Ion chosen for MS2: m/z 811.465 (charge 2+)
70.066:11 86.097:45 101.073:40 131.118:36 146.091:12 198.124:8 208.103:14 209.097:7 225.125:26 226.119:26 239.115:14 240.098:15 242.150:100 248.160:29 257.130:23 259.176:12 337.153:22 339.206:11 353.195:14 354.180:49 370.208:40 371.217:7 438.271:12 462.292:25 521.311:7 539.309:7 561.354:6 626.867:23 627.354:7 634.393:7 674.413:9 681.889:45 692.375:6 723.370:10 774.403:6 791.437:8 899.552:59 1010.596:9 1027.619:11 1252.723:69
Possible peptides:
1. LQQPQQPQLVTITK	99%
Chemical formula: C72H124N20O22
Calculated mass: 1620.9199 Da
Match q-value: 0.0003
Organism: Apis mellifera
Measured neutral mass: 1620.915 Da
Stretches of unproven order: L1-Q2, P4-Q5, P7-L9, T11-I12, T13-K14
Fragment annotation:
m/z 70.066: imm(P)
m/z 86.097: imm(L/I)
m/z 101.073: imm(Q)
m/z 198.124: int(QP-CO)
m/z 225.125: b2-NH3+
m/z 226.119: int(QP)
m/z 242.150: b2+
m/z 248.160: y2+
m/z 339.206: int(PQL)
m/z 354.180: int(QQP)
m/z 370.208: b3+
m/z 371.217: b3+ M+1
m/z 438.271: int(PQLV)
m/z 462.292: y4+
m/z 561.354: y5+
m/z 626.867: y11++
m/z 681.889: y12-H2O++
m/z 692.375: int(PQQPQL)
m/z 723.370: b6+
m/z 899.552: y8+
m/z 1010.596: y9-NH3+
m/z 1027.619: y9+
m/z 1252.723: y11+

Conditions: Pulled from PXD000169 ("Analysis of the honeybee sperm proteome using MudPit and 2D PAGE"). The sample analysed here came from Apis mellifera. Conditions of this sample: material: sperm; time: adult male, 2-3 weeks after emergence; method: MudPIT, strong cation exchange then C18, Agilent QTOF. Digestion of the proteins employed trypsin.